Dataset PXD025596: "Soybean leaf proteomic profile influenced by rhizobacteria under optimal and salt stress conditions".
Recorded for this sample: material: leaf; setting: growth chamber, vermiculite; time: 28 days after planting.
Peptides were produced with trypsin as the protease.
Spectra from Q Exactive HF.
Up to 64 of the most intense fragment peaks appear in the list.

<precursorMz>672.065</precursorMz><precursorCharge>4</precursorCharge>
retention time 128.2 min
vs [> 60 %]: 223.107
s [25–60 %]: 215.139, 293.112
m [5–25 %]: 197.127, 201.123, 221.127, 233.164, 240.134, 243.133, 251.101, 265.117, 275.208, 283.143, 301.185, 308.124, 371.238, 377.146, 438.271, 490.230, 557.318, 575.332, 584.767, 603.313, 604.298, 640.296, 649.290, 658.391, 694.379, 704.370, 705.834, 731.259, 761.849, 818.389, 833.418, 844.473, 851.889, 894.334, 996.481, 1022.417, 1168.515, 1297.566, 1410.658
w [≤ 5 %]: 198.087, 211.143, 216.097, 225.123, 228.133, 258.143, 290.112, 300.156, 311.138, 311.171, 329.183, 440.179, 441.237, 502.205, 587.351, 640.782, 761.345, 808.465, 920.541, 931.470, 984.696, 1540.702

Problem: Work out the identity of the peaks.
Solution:
m/z 275.21: y2
m/z 438.27: y3
m/z 575.33: y4
m/z 704.37: y5
m/z 833.42: y6
m/z 996.48: y7
m/z 1168.52: y9
m/z 584.77: y9^2
m/z 1297.57: y10
m/z 649.29: y10^2
m/z 1410.66: y11
m/z 705.83: y11^2
m/z 851.89: y13^2
m/z 251.10: b2
m/z 308.12: b3
m/z 557.32: y4-H2O
m/z 640.78: y10-NH3^2
m/z 761.35: y12-H2O^2
m/z 761.85: y12-NH3^2
m/z 290.11: b3-H2O
m/z 377.15: b4-H2O
m/z 490.23: b5-H2O
m/z 603.31: b6-H2O
m/z 223.11: a2
m/z 198.09: int NT-H2O
m/z 201.12: int SL
m/z 215.14: int EL-CO
m/z 216.10: int NT
m/z 225.12: int EL-H2O
m/z 228.13: int LN
m/z 240.13: int GSL-H2O
m/z 243.13: int EL
m/z 258.14: int GSL
m/z 265.12: int YE-CO
m/z 283.14: int FY-CO
m/z 293.11: int YE
m/z 300.16: int LEG
m/z 311.14: int FY
m/z 311.17: int LNT-H2O
m/z 329.18: int LNT
m/z 440.18: int FYE

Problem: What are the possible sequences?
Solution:
* SYGSLLNTFYELEGDYEEHYKK 0.99

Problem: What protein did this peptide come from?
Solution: Glycosyltransferase (LOC100810117, I1MIG3), residues 219 to 240.

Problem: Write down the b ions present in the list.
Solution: b2 and b3.

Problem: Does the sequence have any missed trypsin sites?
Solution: The peptide has 1, after K21.